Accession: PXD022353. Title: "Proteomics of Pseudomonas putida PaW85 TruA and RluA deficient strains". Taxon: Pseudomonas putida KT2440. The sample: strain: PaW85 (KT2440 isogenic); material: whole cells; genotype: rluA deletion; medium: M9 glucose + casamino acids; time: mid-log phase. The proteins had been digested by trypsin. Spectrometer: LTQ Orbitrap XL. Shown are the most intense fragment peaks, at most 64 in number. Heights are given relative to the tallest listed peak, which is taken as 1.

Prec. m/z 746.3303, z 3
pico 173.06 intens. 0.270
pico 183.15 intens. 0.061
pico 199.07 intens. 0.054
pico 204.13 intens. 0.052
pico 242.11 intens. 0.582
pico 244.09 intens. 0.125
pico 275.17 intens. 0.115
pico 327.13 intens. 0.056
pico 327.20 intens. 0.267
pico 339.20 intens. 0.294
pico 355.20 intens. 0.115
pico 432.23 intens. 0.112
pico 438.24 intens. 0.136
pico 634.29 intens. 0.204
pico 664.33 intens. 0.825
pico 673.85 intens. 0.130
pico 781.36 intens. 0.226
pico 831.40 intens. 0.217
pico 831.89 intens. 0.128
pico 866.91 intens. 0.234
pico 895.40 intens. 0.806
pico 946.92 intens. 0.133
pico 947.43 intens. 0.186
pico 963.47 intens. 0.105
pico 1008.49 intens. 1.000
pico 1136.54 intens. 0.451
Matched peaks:
b_2 173.06
y_2 204.13
b_3 244.09
y_3 275.17
b_4-H2O 327.13
y_4 438.24
y_6 664.33
y_15++ 831.40
y_16++ 866.91
y_17++ 946.92
y_17++ isotope 947.43
y_9 963.47
Rank 1: N(+0.98)GATC(+57.02)AFVDAEHALDPEYAGK
Assignment confidence: firm, 98%
Modified residues: deamidation on N1 and carbamidomethylation on C5
Matched intensity: 36%
Bonds covered: 10 of 20
Measured neutral mass: 2235.969 Da
Order not shown by the fragments: N1-G2, F7-H12, A13-D15, P16-E17, G20-K21